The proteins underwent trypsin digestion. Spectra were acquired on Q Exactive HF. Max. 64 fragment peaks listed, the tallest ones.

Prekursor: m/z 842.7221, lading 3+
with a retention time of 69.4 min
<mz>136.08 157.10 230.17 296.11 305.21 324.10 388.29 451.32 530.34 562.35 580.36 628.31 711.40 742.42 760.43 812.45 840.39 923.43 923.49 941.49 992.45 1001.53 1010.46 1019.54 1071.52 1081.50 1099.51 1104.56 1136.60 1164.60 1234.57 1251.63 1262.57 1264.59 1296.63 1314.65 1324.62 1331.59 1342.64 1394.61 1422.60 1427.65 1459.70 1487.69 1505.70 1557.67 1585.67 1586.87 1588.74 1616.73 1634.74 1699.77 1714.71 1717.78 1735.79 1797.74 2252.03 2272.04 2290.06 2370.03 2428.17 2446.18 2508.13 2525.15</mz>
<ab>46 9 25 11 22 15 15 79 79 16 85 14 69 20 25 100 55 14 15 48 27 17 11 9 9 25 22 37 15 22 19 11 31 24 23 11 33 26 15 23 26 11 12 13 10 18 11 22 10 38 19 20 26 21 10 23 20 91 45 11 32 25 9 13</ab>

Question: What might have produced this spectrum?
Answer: (tmtpro)-RS(ph)PDTSAYC(cam)YETMEK(tmtpro)
Confidence in the match: high

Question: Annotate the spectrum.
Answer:
| m/z | ion |
|---|---|
| 451.32 | y_1 |
| 580.36 | y_2 |
| 711.40 | y_3 |
| 812.45 | y_4 |
| 941.49 | y_5 |
| 1104.56 | y_6 |
| 1264.59 | y_7 |
| 1427.65 | y_8 |
| 628.31 | b_2 |
| 840.39 | b_4 |
| 1099.51 | b_7 |
| 1262.57 | b_8 |
| 1422.60 | b_9 |
| 1585.67 | b_10 |
| 1714.71 | b_11 |
| 562.35 | y_2-H2O |
| 923.49 | y_5-H2O |
| 530.34 | b_2-H3PO4 |
| 742.42 | b_4-H3PO4 |
| 923.43 | b_5-H2O |
| 1010.46 | b_6-H2O |
| 1001.53 | b_7-H3PO4 |
| 1081.50 | b_7-H2O |
| 1164.60 | b_8-H3PO4 |
| 1324.62 | b_9-H3PO4 |
| 1487.69 | b_10-H3PO4 |
| 1616.73 | b_11-H3PO4 |
| 1717.78 | b_12-H3PO4 |
| 1797.74 | b_12-H2O |
| 1071.52 | a_7 |
| 1234.57 | a_8 |
| 1394.61 | a_9 |
| 1557.67 | a_10 |
| 296.11 | int YC(cam)-CO |
| 324.10 | int YC(cam) |
| 136.08 | immonium Y |
| 305.21 | intact tag |

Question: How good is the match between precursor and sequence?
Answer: With a calculated m/z of 842.7228, the error comes to -0.8 ppm.

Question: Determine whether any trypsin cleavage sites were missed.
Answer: Count: 1. Location: after R1.